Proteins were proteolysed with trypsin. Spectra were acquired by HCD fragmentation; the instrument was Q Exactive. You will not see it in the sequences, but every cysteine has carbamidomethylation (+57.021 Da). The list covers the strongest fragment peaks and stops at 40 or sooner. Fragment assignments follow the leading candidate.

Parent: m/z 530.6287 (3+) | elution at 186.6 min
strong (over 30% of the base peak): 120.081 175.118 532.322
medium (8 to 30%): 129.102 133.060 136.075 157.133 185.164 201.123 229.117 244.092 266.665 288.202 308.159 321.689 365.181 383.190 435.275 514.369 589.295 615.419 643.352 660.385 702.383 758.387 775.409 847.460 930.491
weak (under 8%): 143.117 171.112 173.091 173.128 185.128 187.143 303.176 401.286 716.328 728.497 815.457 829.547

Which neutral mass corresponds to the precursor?
The m/z less the proton mass (1.00728), all multiplied by 3, is 1588.864 Da.

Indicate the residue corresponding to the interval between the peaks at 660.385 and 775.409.
The gap equals 115.024 and corresponds to aspartate (D), which has a residue mass of 115.027.

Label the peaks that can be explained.
175.118 y1; 288.202 y2; 435.275 y3; 532.322 y4; 266.665 y4(2+); 660.385 y5; 775.409 y6; 589.295 b5; 702.383 b6; 815.457 b7; 930.491 b8; 643.352 y5-17; 758.387 y6-17; 173.128 int(SL-28); 201.123 int(SL); 229.117 int(LD); 244.092 int(DQ); 120.081 imm. F

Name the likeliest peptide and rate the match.
LKEMSLLDQPFIR
Reliability: 0.98

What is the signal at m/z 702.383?
For m/z 702.383, the assignment is b6: the first 6 residues (LKEMSL), charge 1+.

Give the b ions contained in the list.
b5, b6, b7 and b8.